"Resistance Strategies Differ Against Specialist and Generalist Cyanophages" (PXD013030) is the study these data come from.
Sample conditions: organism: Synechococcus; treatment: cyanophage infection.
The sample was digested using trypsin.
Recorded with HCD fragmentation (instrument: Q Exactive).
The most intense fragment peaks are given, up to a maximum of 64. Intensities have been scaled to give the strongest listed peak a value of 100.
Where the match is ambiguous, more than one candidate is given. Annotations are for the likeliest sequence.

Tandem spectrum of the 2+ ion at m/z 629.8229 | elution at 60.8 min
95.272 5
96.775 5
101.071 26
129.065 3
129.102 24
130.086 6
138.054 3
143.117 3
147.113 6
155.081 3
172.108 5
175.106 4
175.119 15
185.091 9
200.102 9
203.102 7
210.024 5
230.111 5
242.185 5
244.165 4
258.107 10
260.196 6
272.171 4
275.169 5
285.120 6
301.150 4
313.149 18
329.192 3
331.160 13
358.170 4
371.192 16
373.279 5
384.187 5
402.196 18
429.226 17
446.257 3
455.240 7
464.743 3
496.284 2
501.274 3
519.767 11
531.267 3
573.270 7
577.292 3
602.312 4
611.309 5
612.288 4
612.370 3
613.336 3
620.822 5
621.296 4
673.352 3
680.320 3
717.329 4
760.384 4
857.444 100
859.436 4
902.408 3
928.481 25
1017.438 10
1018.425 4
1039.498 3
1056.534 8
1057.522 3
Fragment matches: 101.071 = Q immonium, 155.081 = internal GP, 172.108 = internal QA-CO, 175.106 = a2, 175.119 = y1, 185.091 = b2-H2O, 200.102 = internal QA, 203.102 = b2, 230.111 = internal TQ, 272.171 = y2, 301.150 = internal TQA, 313.149 = b3-H2O, 329.192 = y3, 331.160 = b3, 384.187 = b4-H2O, 402.196 = b4, 429.226 = y9^2, 464.743 = y10^2, 501.274 = y5, 519.767 = y11-H2O^2, 620.822 = precursor-H2O^2, 673.352 = y7, 760.384 = y8, 857.444 = y9, 928.481 = y10, 1039.498 = y11-NH3, 1056.534 = y11
Putative peptide: TTQAPSATATGPR (99%)
Mods: none
Calculated mass: 1257.6313 Da
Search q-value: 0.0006
Neutral mass: 1257.631 Da
Residues whose order the peaks leave open: A7-T8, A9-T10